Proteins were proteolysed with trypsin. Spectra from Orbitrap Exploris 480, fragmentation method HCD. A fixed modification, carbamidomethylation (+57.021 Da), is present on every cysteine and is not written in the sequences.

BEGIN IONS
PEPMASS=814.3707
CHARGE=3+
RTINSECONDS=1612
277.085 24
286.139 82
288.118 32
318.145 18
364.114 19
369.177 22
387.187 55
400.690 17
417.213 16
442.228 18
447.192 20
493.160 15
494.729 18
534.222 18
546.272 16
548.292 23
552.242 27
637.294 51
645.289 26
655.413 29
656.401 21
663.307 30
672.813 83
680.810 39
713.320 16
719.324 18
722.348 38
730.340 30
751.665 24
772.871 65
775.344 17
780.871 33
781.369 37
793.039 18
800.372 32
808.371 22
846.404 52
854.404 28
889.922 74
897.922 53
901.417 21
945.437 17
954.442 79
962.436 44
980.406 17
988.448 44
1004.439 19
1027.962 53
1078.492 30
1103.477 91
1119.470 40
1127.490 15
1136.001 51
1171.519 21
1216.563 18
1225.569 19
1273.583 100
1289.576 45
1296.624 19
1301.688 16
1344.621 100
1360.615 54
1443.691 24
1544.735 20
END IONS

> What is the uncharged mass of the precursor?
The m/z less the proton mass (1.00728), all multiplied by 3, is 2440.090 Da.

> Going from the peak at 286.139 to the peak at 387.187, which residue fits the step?
For a gap of 101.048, the match is threonine (T), with residue mass 101.048.

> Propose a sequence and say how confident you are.
VADTM[Oxidation]ESFTVAGIDSTHDEMLR
Reliability: 99%
Could also be: none

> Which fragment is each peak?
int M[Oxidation]E at 277.09, b3 at 286.14, int ADT at 288.12, int DTM[Oxidation] at 364.11, b4-18 at 369.18, b4 at 387.19, y6^2 at 400.69, int DTM[Oxidation]E at 493.16, y8^2 at 494.73, b5 at 534.22, y9^2 at 552.24, y11^2 at 637.29, y5 at 663.31, y12^2 at 672.81, y19^3 at 719.32, y13^2 at 722.35, y14^2 at 772.87, prec-64^3 at 793.04, y6 at 800.37, prec-18^3 at 808.37, y15^2 at 846.40, y16^2 at 889.92, y7 at 901.42, y17-18^2 at 945.44, y17^2 at 954.44, b9-18 at 980.41, y8 at 988.45, y18^2 at 1027.96, y19^2 at 1078.49, y9 at 1103.48, y20-17^2 at 1127.49, y20^2 at 1136.00, y21^2 at 1171.52, y10 at 1216.56, y11 at 1273.58, y12 at 1344.62, y13 at 1443.69, y14 at 1544.74